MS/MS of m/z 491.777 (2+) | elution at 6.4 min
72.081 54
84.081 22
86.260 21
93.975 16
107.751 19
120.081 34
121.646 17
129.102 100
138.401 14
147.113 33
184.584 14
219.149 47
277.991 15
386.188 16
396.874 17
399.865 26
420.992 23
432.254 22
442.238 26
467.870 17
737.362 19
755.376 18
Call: VKDHAWVK
Estimated confidence: 0.98
Chemical formula: C46H71N13O11
Calculated mass: 981.5396 Da
Backbone bonds with an ion: 5 of 7
Interpreted peaks: 129.102 is y1-H2O | 72.081 is imm V | 147.113 is y1 | 442.238 is y7²⁺ | 432.254 is y3 | 84.081 is imm K-NH3 | 737.362 is b6 | 755.376 is y6

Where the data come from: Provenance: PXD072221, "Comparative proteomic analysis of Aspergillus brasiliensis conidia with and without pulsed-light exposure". In terms of species, the sample is from Aspergillus brasiliensis CBS 101740. Peptides were produced with trypsin as the protease. Acquisition instrument: Q Exactive HF.